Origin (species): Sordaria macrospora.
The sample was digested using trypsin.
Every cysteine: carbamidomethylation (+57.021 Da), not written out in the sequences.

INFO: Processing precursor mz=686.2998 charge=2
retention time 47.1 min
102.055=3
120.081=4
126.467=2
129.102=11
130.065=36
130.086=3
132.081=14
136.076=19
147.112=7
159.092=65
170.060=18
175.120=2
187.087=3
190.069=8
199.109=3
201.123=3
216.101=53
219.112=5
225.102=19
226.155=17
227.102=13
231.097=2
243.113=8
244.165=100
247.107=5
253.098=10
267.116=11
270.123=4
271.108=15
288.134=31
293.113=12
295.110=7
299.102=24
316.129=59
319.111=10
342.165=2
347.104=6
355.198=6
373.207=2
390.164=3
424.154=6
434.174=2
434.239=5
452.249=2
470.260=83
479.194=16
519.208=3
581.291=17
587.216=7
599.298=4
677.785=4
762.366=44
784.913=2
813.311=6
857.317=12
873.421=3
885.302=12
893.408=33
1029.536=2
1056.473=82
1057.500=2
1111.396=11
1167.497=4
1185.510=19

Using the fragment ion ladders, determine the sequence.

At charge 2+, a precursor m/z of 686.2998 gives a neutral mass of 1370.585 Da.

y ions in order from the C-terminus, measured from water plus a proton (19.018):
y1 147.112: +128.094 = K
y2 244.165: +97.053 = P
y3 373.207: +129.042 = E
y4 470.260: +97.053 = P
y5 599.298: +129.038 = E
y6 762.366: +163.068 = Y
y7 893.408: +131.042 = M
y8 1056.473: +163.065 = Y
y9 1185.510: +129.037 = E
MH+ - last y ion: 186.08 = W

b series, read from the N-terminus, starting from a proton (1.007):
b2 316.129: +315.122 = perhaps E + W (order unknown)
b3 479.194: +163.065 = Y

The matched sequence, WEYMYEPEPK, has a theoretical mass of 1370.585 Da.

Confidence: firm
Explained peaks: E immonium at 102.055 | y1-H2O at 129.102 | y1-NH3 at 130.086 | Y immonium at 136.076 | y1 at 147.112 | W immonium at 159.092 | int. EP-CO at 199.109 | y2-H2O at 226.155 | int. EP at 227.102 | y2 at 244.165 | int. YM-CO at 267.116 | a2 at 288.134 | int. EY at 293.113 | int. YM at 295.110 | b2 at 316.129 | y3-H2O at 355.198 | y3 at 373.207 | int. YEP at 390.164 | int. EYM at 424.154 | y4-H2O at 452.249 | y4 at 470.260 | b3 at 479.194 | int. YEPE at 519.208 | y5-H2O at 581.291 | int. EYMY at 587.216 | y5 at 599.298 | parent-NH3^2+ at 677.785 | y6 at 762.366 | y7 at 893.408 | y8 at 1056.473 | y9-H2O at 1167.497 | y9 at 1185.510